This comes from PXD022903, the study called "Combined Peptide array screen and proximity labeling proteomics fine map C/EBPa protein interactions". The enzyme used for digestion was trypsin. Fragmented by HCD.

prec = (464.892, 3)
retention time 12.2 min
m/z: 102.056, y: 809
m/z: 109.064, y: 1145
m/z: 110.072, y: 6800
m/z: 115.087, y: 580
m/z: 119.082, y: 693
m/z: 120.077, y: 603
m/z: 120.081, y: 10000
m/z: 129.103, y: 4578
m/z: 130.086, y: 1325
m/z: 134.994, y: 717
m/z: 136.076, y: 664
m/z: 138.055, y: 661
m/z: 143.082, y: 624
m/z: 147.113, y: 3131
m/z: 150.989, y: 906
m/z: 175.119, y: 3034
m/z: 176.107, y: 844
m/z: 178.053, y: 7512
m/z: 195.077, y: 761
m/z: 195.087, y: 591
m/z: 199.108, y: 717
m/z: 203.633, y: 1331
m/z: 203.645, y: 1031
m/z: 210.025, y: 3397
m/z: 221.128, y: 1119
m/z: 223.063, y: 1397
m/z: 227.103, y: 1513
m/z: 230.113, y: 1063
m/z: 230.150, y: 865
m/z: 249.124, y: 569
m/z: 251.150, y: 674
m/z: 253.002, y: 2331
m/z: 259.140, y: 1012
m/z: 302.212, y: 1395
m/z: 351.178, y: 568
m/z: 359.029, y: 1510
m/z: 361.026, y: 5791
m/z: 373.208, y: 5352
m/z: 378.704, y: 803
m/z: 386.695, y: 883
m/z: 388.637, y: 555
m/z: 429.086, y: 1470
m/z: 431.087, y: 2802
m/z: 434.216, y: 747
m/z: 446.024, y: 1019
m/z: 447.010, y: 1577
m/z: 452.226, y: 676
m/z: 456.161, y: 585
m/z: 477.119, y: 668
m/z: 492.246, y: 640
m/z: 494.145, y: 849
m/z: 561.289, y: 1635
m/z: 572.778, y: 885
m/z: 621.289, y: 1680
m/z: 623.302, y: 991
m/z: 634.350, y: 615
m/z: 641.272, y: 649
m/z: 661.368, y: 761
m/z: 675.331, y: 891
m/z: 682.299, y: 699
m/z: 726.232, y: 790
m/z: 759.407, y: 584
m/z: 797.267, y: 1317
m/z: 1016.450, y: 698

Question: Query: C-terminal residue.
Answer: K (lysine).

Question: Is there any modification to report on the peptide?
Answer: No.

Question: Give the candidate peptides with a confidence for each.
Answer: FTKDEPNSTPEK, very high, 99%

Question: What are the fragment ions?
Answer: 102.056 [immonium E], 120.081 [immonium F], 129.103 [y1-H2O], 130.086 [y1-NH3], 147.113 [y1], 221.128 [a2], 249.124 [b2], 373.208 [y3], 386.695 [y7++], 492.246 [b4], 561.289 [y5], 572.778 [y10++], 621.289 [b5], 623.302 [y11++], 675.331 [y6], 1016.450 [y9]

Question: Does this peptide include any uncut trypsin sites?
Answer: 1 left uncut: after K3.

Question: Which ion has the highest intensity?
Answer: Ion: immonium F. m/z: 120.081. Corresponds to the immonium ion of phenylalanine.